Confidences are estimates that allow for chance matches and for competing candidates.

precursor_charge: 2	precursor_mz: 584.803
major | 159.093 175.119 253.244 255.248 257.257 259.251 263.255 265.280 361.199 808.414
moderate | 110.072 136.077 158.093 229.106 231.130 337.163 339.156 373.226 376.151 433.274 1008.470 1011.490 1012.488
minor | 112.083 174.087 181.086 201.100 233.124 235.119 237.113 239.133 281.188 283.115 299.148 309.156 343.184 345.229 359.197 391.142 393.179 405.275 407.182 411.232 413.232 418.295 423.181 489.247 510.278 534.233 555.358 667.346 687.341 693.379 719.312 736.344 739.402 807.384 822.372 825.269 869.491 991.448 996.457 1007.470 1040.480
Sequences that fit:
1. (tmtpro)-GAPYDWR	secure, 98%
Modifications: a TMTpro tag on the N-terminus
Protein match: Lysosomal phospholipase A and acyltransferase (Pla2g15, G3HKV9)
Observed mass: 1167.591 Da
Annotated peaks:
| m/z | ion |
|---|---|
| 136.077 | Imm-Y |
| 158.093 | y1-NH3 |
| 159.093 | Imm-W |
| 175.119 | y1 |
| 361.199 | y2 |
| 376.151 | int PYD |
| 405.275 | a2 |
| 433.274 | b2 |
| 719.312 | y5-NH3 |
| 736.344 | y5 |
| 807.384 | y6 |
| 808.414 | b5 |

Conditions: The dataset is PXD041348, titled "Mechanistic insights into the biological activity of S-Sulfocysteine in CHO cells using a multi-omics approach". The sample was sourced from Cricetulus griseus. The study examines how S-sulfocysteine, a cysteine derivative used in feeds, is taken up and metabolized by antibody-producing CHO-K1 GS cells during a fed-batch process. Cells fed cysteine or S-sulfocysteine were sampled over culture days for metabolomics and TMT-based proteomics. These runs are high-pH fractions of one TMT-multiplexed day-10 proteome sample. Protein cleavage by trypsin. Data were collected on timsTOF Pro.